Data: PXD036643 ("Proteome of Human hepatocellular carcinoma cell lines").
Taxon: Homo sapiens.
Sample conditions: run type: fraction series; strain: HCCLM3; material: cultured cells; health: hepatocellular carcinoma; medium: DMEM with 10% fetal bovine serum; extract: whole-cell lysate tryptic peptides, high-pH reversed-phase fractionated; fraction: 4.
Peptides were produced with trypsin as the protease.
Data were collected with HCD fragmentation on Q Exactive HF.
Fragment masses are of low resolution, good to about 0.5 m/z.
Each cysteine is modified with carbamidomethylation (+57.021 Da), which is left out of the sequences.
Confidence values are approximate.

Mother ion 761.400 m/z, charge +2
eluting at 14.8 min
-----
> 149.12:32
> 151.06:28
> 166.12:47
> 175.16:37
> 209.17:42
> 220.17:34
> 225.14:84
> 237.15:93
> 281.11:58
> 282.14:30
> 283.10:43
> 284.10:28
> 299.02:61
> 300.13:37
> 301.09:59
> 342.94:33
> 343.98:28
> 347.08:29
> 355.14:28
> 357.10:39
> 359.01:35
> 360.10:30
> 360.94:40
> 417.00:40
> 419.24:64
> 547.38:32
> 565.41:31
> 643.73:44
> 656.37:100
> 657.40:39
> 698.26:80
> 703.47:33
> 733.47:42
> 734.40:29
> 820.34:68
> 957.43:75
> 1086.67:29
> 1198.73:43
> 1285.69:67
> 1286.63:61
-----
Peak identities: 175.16 y1 +R; 419.24 y3 +PF; 547.38 y4 +K; 733.47 y6 +GE; 820.34 y7 +S; 957.43 y8 +H; 1198.73 y10 +LQ; 1285.69 y11 +S; 237.15 b2 +VH; 565.41 b5 +SLQ; 1086.67 b10-NH3; 209.17 a2; 1286.63 y11 M+1
Possible peptides:
1. VHSLQHSGEKPFR (confident)
Modified residues: none; Chemical formula: C67H104N22O19; Explained intensity: 37%; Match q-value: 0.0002